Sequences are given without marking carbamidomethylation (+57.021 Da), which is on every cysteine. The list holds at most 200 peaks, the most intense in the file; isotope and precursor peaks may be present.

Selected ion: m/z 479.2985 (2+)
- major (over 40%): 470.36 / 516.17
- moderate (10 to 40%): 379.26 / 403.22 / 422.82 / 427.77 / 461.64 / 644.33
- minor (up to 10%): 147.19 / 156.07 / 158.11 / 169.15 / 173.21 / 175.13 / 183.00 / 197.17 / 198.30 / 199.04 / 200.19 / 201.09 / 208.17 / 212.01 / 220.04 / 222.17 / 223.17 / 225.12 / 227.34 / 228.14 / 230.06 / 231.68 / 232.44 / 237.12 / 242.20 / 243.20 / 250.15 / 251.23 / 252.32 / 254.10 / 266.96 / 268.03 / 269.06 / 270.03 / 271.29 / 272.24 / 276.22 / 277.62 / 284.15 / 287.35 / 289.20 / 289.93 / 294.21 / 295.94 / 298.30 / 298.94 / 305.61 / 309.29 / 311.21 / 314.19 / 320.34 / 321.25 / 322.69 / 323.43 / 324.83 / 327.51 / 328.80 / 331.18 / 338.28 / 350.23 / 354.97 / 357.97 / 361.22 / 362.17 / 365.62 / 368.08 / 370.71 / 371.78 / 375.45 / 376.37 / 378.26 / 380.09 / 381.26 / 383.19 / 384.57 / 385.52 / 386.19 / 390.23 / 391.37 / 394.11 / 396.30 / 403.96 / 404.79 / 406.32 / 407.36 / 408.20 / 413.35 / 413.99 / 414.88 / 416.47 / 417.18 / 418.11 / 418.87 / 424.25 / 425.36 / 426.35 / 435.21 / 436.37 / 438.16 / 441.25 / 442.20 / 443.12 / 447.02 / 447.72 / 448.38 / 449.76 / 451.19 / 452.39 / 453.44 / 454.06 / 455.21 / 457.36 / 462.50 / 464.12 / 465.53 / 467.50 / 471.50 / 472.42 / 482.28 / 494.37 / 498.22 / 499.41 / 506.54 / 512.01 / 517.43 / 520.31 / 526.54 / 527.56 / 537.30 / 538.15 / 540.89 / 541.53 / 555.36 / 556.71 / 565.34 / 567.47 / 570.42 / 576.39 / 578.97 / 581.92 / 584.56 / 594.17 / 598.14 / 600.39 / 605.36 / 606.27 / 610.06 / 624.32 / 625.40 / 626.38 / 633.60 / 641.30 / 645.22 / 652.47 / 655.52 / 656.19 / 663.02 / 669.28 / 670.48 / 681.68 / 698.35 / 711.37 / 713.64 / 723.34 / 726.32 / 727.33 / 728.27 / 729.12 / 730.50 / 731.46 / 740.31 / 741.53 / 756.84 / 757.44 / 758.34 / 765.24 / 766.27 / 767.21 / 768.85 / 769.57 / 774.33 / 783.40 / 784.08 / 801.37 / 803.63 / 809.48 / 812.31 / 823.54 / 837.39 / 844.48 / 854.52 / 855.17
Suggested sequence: LSLKLNGGR
Certainty: 0.99
Could also be: none close
PTMs: none
Calculated mass: 956.5767 Da
Error: +6.0 ppm
Explained intensity: 67%
Backbone bonds with an ion: 5 of 8
Source protein: Small nuclear ribonucleoprotein G (SNRPG, P62308)
Observed mass: 956.582 Da
Order taken from the database: N6-R9
Assignments:
| m/z | ion |
|---|---|
| 322.69 | y(6)++ |
| 379.26 | y(7)++ |
| 403.22 | y(4) |
| 422.82 | y(8)++ |
| 442.20 | b(4) |
| 443.12 | b(4) iso1 |
| 470.36 | p-H2O++ |
| 516.17 | y(5) |
| 537.30 | b(5)-H2O |
| 538.15 | b(5)-H2O iso1 |
| 555.36 | b(5) |
| 644.33 | y(6) |
| 645.22 | y(6) iso1 |
| 757.44 | y(7) |
| 758.34 | y(7) iso1 |

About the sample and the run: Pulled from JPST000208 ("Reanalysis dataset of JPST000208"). The sample is from Homo sapiens. The proteins underwent trypsin digestion. The mass spectrometer used for acquisition was LTQ Orbitrap Velos. Fragment tolerance: 0.5 m/z.